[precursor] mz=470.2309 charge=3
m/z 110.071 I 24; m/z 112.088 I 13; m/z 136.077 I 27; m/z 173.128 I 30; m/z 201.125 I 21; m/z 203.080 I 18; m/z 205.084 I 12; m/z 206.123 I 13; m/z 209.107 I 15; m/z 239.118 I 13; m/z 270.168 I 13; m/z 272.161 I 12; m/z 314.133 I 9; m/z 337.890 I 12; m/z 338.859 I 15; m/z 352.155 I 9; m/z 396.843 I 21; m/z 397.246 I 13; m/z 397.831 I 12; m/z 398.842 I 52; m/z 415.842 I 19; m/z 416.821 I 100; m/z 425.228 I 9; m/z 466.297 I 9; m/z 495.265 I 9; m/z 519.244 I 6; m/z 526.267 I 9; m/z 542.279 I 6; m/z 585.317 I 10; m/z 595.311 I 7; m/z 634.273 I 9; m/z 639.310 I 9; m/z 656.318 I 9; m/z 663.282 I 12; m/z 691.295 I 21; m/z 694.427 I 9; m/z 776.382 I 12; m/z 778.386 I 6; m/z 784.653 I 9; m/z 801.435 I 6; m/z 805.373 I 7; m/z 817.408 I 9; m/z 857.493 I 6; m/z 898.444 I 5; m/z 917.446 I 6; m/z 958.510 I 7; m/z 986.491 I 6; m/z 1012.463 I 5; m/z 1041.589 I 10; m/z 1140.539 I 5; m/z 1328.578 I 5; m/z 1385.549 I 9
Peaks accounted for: 205.084: y2 +DA, 209.107: b2 +HA, 634.273: b5 +FDY, 691.295: b6 +G, 986.491: b9-H2O, 110.071: imm. H, 136.077: imm. Y
Interpretation: HAFDYGLISLSDA 90%
Precursor mass error: +2.7 ppm | Explained intensity: 16% | Backbone bonds with an ion: 4 of 12 | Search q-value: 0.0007 | Organism: Corynebacterium glutamicum | Precursor neutral mass: 1407.671 Da | Order not shown by the fragments: H1-A2, F3-Y5, L7-S11, D12-A13

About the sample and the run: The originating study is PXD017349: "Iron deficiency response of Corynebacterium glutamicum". Sample source (organism): Corynebacterium glutamicum ATCC 13032. The protease here was trypsin. Spectrometer: TripleTOF 6600.